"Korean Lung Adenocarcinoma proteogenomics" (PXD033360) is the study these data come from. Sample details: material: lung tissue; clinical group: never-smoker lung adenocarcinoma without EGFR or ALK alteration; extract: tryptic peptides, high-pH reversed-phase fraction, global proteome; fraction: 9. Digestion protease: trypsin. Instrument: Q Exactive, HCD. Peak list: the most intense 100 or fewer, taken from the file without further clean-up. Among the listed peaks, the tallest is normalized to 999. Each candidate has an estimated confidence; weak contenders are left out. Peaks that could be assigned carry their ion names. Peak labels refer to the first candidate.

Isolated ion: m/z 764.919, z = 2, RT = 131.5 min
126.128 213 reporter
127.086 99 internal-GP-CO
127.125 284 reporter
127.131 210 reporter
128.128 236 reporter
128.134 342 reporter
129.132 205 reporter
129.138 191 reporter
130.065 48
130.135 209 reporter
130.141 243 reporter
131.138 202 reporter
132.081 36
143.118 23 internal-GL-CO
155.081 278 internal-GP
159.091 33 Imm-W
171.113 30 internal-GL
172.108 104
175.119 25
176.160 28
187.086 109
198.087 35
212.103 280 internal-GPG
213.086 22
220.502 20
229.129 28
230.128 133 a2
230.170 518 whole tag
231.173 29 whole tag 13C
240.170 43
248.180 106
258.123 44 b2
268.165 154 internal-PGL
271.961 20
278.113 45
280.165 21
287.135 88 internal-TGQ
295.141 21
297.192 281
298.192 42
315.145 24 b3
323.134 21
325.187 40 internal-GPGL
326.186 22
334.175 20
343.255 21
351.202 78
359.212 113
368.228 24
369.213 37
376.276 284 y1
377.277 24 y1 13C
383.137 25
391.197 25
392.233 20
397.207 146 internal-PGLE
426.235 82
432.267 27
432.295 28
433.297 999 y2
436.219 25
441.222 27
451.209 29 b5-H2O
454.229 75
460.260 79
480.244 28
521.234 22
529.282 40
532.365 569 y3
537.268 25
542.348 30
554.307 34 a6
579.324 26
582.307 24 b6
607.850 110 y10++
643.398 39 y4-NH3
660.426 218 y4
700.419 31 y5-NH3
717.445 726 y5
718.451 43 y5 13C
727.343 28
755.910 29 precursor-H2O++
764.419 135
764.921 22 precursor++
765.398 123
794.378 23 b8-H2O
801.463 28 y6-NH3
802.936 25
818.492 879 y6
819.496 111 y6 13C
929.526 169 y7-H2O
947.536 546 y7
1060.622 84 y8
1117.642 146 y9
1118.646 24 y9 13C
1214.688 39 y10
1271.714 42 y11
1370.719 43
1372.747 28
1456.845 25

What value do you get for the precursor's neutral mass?
With 1.00728 as the proton mass, (m/z − 1.00728) × 2 = 1527.823 Da.

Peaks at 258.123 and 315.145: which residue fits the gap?
They sit 57.022 apart, and that matches glycine (G) (residue mass 57.021).

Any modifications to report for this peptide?
Yes, as follows: a TMT 6/10/11-plex tag on K13.

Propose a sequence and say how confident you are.
AWGPGLETGQVGK[TMT6plex] (99%)

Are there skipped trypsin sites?
There are none.